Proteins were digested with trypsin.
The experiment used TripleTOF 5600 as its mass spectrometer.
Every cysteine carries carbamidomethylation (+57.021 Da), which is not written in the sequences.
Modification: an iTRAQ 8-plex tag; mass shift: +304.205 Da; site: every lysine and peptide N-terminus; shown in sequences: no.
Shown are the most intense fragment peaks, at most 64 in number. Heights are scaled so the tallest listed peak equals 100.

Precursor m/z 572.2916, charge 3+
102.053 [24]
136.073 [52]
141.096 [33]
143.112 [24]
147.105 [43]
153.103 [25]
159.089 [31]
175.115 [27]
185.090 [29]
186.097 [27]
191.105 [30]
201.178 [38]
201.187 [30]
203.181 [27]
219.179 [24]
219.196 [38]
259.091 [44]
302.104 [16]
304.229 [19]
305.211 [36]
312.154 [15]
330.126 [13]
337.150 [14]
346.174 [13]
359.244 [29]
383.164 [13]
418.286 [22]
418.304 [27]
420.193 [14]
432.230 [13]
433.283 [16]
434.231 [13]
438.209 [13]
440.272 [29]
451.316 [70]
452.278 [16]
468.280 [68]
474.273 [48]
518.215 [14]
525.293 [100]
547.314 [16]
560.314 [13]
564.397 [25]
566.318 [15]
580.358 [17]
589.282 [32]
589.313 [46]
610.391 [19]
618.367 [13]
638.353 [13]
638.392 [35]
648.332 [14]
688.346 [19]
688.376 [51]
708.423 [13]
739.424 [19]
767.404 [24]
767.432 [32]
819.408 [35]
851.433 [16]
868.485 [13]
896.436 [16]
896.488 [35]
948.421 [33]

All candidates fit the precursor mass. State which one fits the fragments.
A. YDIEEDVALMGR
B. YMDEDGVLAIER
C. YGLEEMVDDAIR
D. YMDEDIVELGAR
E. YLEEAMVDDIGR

Answer: C

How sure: 0.99
Peaks accounted for:
359.244: y3
474.273: y4
688.376: y6
819.408: y7
468.280: b1
525.293: b2
638.392: b3
767.432: b4
896.488: b5
610.391: a3
868.485: a5
302.104: internal DDA
136.073: imm. Y